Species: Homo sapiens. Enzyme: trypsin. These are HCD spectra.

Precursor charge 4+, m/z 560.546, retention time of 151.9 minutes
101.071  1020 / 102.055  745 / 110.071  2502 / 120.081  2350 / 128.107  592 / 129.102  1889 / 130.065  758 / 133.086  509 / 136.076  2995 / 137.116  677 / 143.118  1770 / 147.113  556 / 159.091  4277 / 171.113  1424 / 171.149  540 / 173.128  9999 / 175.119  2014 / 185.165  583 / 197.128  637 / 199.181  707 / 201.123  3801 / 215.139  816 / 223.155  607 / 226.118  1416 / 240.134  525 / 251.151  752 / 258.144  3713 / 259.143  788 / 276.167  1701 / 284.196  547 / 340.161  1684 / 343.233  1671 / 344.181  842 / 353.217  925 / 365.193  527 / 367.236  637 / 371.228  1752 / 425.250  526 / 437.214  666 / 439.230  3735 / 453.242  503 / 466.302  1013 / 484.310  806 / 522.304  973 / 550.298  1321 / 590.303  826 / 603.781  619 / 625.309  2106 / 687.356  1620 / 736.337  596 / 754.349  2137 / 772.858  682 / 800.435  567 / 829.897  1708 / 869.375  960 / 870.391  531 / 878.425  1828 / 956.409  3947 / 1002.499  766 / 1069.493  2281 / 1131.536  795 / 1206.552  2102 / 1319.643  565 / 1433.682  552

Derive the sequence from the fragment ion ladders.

The precursor's neutral mass is 2238.155 Da, given m/z 560.546 and charge 4+.

From the C-terminus, the y series, with water plus one proton (19.018) as its origin:
y1 175.119: +156.101 = R
y2 276.167: +101.048 = T
y3 439.230: +163.063 = Y
y4 625.309: +186.079 = W
y5 754.349: +129.040 = E
y6 869.375: +115.026 = D
y7 956.409: +87.034 = S
y8 1069.493: +113.084 = L/I
y9 1206.552: +137.059 = H
y10 1319.643: +113.091 = L/I
y11 1433.682: +114.039 = N
The last y ion falls 805.48 short of MH+, which corresponds to unidentified residues

b ladder as read from the N-terminus, with a proton (1.007) as the base:
b2 201.123: +200.116 = perhaps L/I + S, or T + V (order unknown)
b3 258.144: +57.021 = G
b4 371.228: +113.084 = L/I
b5 484.310: +113.082 = L/I

Between the cleavages of b 484.310 and y 1433.682, by the precursor mass: 322.18 = unidentified residues

Putting the steps together: {200.116}GLL{322.18}NLHLSDEWYTR. This is not a full sequence. L = Leu or Ile.

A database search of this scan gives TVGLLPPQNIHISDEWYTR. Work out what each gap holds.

- TV: calculated 200.116, observed 200.116
- PPQ: calculated 322.164, observed 322.18
Peptide mass: 2238.143 Da (calculated).

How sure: 99%
Identified fragments: 101.071 Q immonium | 102.055 E immonium | 110.071 H immonium | 136.076 Y immonium | 143.118 internal GL-CO | 159.091 W immonium | 171.113 internal GL | 173.128 a2 | 175.119 y1 | 201.123 b2 | 223.155 internal IH-CO | 226.118 internal PQ | 240.134 b3-H2O | 251.151 internal IH | 258.144 b3 | 259.143 y2-NH3 | 276.167 y2 | 284.196 internal GLL | 340.161 internal PQN | 343.233 a4 | 353.217 b4-H2O | 365.193 internal NIH | 371.228 b4 | 437.214 internal PPQN | 439.230 y3 | 453.242 internal PQNI | 466.302 b5-H2O | 484.310 b5 | 550.298 internal PPQNI | 590.303 internal PQNIH | 603.781 y9^2 | 625.309 y4 | 687.356 internal PPQNIH | 736.337 y5-H2O | 754.349 y5 | 772.858 y12-NH3^2 | 829.897 y13^2 | 869.375 y6 | 878.425 y14^2 | 956.409 y7 | 1069.493 y8 | 1206.552 y9 | 1319.643 y10 | 1433.682 y11